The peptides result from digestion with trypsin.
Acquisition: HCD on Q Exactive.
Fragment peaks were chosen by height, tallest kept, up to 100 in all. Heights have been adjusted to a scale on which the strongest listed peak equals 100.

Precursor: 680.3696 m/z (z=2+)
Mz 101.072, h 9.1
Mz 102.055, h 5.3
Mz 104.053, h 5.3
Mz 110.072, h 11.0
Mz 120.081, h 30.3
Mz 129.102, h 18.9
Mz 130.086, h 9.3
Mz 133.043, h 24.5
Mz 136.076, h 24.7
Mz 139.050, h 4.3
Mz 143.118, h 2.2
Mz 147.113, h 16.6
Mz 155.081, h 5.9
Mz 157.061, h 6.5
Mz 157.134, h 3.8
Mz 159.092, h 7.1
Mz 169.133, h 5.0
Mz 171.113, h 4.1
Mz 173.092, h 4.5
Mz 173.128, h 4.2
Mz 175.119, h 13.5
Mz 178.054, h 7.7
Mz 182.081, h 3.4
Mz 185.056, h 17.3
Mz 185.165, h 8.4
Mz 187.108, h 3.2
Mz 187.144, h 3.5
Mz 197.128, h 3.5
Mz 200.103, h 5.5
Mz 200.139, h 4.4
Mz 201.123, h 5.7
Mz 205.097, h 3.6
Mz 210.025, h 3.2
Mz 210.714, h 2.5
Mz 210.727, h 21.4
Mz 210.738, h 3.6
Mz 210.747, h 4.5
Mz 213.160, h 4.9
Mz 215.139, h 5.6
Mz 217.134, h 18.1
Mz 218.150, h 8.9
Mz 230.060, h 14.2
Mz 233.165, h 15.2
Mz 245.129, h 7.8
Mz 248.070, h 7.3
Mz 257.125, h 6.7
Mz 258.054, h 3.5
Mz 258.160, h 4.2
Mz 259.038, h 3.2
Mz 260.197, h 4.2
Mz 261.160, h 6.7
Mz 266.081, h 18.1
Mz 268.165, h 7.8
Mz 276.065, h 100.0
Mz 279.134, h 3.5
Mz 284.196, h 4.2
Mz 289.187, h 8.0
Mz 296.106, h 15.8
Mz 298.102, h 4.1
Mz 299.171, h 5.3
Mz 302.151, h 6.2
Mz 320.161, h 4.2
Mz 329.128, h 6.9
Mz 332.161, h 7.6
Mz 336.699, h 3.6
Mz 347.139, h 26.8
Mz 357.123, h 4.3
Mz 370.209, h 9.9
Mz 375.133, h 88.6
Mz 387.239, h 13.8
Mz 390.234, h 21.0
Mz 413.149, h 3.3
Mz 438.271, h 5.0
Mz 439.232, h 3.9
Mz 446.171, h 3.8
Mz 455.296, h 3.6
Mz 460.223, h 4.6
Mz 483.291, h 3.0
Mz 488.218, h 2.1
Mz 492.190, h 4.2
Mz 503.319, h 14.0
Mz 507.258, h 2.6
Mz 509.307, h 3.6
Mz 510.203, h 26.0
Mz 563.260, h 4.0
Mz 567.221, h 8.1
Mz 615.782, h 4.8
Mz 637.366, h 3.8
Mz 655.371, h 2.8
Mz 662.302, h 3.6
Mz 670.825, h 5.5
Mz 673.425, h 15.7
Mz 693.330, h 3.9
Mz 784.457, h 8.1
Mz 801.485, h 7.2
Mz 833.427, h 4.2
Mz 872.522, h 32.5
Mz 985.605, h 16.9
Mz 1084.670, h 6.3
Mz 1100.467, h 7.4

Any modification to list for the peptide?
Yes. Modification list: carbamidomethylation on C1.

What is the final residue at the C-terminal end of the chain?
K (lysine).

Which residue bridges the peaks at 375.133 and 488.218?
Delta = 113.085; match: leucine or isoleucine (L/I) (residue mass 113.084).

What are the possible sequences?
C[Carbamidomethyl]DVIAQGIITAAK
How sure: 99%
Could also be: none in contention

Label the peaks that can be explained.
y1 = 147.113, y2 = 218.150, y3 = 289.187, y4 = 390.234, y5 = 503.319, y7 = 673.425, y8 = 801.485, y9 = 872.522, y10 = 985.605, y11 = 1084.670, b2 = 276.065, b3 = 375.133, b4 = 488.218, y1-H2O = 129.102, y1-NH3 = 130.086, y2-H2O = 200.139, y2-NH3 = 201.123, y8-NH3 = 784.457, b2-H2O = 258.054, b3-H2O = 357.123, a1 = 133.043, a2 = 248.070, a3 = 347.139, a4 = 460.223, int(GI-CO) = 143.118, int(TA-H2O) = 155.081, int(GI) = 171.113, int(TA) = 173.092, int(VI-CO) = 185.165, int(IT-CO) = 187.144, int(IT-H2O) = 197.128, int(AQ) = 200.103, int(VI) = 213.160, int(IT) = 215.139, int(AQG) = 257.125, int(VIA) = 284.196, int(QGI) = 299.171, int(IAQG) = 370.209, imm(Q) = 101.072

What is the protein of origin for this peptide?
Succinate--CoA ligase [ADP-forming] subunit beta, mitochondrial (BOX15_Mlig001210g1, A0A267GTX1), residues 369 to 381; number of other genes with the same peptide: 5.

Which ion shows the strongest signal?
m/z 276.065 is b2: the first 2 residues (CD), charge 1+.

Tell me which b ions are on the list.
b2, b3 and b4.

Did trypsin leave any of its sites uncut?
No missed cleavages.